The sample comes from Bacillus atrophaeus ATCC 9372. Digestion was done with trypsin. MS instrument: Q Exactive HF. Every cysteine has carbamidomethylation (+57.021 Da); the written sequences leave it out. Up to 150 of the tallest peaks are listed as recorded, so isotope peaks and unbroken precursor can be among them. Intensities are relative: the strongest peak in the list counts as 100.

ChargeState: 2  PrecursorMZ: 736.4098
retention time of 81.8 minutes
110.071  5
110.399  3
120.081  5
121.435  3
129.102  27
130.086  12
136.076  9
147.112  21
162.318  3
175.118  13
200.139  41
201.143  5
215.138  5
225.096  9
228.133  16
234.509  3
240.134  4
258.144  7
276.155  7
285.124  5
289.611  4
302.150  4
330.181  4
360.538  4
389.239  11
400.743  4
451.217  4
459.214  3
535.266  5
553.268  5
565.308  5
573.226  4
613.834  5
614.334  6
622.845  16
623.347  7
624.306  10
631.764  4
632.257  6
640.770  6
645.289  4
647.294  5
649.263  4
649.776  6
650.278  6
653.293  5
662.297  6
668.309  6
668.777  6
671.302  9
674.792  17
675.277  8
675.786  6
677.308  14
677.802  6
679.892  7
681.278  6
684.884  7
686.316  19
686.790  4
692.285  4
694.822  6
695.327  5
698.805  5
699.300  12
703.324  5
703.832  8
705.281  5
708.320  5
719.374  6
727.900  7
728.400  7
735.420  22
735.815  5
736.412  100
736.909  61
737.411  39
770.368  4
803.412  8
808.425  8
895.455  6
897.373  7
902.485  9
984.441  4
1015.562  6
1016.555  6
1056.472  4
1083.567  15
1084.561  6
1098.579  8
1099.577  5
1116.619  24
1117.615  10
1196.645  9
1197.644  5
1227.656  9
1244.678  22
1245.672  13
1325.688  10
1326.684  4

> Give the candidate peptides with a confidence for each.
NIQTIVREELEK
How sure: 99%

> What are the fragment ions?
y1-H2O	129.102
y1-NH3	130.086
y1	147.112
a2	200.139
a2 13C	201.143
b2	228.133
y2-H2O	258.144
y2	276.155
y3	389.239
y10-H2O++	613.834
y10-NH3++	614.334
y10++	622.845
y10++ 13C	623.347
parent-NH3++	727.900
parent-NH3++ 13C	728.400
y6	803.412
y7	902.485
y8	1015.562
b9	1083.567
b9 13C	1084.561
y9	1116.619
y9 13C	1117.615
b10	1196.645
b10 13C	1197.644
y10-NH3	1227.656
y10	1244.678
y10 13C	1245.672
b11	1325.688
b11 13C	1326.684

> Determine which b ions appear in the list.
b2, b9, b10 and b11.

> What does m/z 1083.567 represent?
The ion at m/z 1083.567 is b9, corresponding to the first 9 residues (NIQTIVREE), charge 1+.